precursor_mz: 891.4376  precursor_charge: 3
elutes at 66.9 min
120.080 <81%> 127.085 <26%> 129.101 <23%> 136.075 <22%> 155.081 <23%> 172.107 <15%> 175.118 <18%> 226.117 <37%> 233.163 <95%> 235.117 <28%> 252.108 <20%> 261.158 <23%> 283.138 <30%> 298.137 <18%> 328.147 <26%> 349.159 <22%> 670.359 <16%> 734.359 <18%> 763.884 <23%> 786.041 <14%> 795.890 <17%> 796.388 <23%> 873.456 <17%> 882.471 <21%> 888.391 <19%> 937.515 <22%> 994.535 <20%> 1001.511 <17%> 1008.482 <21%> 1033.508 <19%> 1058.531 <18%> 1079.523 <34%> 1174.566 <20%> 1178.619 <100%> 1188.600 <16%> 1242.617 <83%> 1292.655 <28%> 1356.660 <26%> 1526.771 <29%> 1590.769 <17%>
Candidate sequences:
#1 FLGPQYFQTPHNPSGPGLGNQLM(ox)R	90%
PTMs: oxidation on M23 | Chemical formula: C120H178N34O34S | Theoretical neutral mass: 2671.2965 Da | Precursor mass error: -2.1 ppm | Taxon: Homo sapiens
Ions assigned:
120.080 <81%>(imm(F)) 127.085 <26%>(?) 129.101 <23%>(?) 136.075 <22%>(imm(Y)) 155.081 <23%>(?) 172.107 <15%>(?) 175.118 <18%>(y1) 226.117 <37%>(?) 233.163 <95%>(a2) 235.117 <28%>(?) 252.108 <20%>(?) 261.158 <23%>(b2) 283.138 <30%>(int. GPQ) 298.137 <18%>(?) 328.147 <26%>(?) 349.159 <22%>(int. PHN) 670.359 <16%>(y6-CH4SO) 734.359 <18%>(y6) 763.884 <23%>(y15-CH4SO²⁺) 786.041 <14%>(?) 795.890 <17%>(y15²⁺) 796.388 <23%>(y15²⁺ isotope) 873.456 <17%>(?) 882.471 <21%>(?) 888.391 <19%>(?) 937.515 <22%>(y9-CH4SO) 994.535 <20%>(y10-CH4SO) 1001.511 <17%>(y9) 1008.482 <21%>(?) 1033.508 <19%>(?) 1058.531 <18%>(y10) 1079.523 <34%>(?) 1174.566 <20%>(?) 1178.619 <100%>(y12-CH4SO) 1188.600 <16%>(?) 1242.617 <83%>(y12) 1292.655 <28%>(y13-CH4SO) 1356.660 <26%>(y13) 1526.771 <29%>(y15-CH4SO) 1590.769 <17%>(y15)

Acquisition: The sample under study is from Homo sapiens. Recorded for this sample: clinical group: histologically normal; time: adult; material: ovary; extract: SDS-PAGE gel protein fractionation; method: gel fractionation, LTQ Orbitrap Elite; fraction: 07. Protease used: trypsin. Which fragmentation method? HCD.